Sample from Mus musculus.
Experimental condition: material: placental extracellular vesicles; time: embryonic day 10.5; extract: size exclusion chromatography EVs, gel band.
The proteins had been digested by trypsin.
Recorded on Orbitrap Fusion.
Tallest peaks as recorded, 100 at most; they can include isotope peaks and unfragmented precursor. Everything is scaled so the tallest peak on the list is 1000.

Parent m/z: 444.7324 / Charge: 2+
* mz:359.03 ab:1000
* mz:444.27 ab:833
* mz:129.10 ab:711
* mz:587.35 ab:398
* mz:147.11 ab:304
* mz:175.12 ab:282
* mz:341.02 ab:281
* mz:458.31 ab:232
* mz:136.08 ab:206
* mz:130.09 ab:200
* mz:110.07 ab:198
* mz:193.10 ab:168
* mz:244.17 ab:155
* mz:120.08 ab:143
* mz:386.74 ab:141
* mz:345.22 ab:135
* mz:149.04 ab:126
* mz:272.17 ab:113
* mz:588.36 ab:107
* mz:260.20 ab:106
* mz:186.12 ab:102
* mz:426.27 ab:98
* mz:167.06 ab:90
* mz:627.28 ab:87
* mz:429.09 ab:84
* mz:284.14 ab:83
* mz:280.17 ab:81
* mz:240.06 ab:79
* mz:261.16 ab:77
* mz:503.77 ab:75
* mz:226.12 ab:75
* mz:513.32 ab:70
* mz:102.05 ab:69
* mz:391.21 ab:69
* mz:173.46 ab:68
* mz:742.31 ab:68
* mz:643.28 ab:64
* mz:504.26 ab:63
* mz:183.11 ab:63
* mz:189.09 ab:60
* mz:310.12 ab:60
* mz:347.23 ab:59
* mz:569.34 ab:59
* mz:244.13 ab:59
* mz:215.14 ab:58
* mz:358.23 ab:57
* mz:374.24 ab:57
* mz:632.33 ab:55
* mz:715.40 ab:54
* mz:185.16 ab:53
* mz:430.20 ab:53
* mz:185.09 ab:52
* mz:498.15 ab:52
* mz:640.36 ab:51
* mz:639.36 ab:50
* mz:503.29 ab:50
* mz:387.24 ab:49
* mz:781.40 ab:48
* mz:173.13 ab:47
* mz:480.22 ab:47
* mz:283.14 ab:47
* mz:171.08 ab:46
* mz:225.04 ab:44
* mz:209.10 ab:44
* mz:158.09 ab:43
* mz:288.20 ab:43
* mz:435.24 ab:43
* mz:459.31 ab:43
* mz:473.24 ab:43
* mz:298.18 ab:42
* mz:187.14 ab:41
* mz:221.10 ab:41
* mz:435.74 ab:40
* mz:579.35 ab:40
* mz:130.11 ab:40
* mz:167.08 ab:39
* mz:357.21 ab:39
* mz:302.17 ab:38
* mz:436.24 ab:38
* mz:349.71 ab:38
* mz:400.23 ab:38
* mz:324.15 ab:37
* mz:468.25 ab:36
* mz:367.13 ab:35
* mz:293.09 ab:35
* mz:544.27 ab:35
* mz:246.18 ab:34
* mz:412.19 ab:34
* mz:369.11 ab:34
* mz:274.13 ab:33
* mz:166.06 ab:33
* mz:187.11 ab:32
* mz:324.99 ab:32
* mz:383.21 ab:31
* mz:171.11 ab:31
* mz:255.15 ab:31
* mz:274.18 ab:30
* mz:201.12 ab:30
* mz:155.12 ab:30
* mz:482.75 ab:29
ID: KDTPHYK (confidence 0.75) or DWLEGLR (confidence 0.10) or other (confidence 0.15)
Identified fragments (top candidate): 110.07: imm. H, 129.10: y1-H2O, 130.09: y1-NH3, 130.11: y1-H2O M+1, 136.08: imm. Y, 147.11: y1, 226.12: b2-H2O, 244.13: b2, 430.20: y3-NH3, 544.27: y4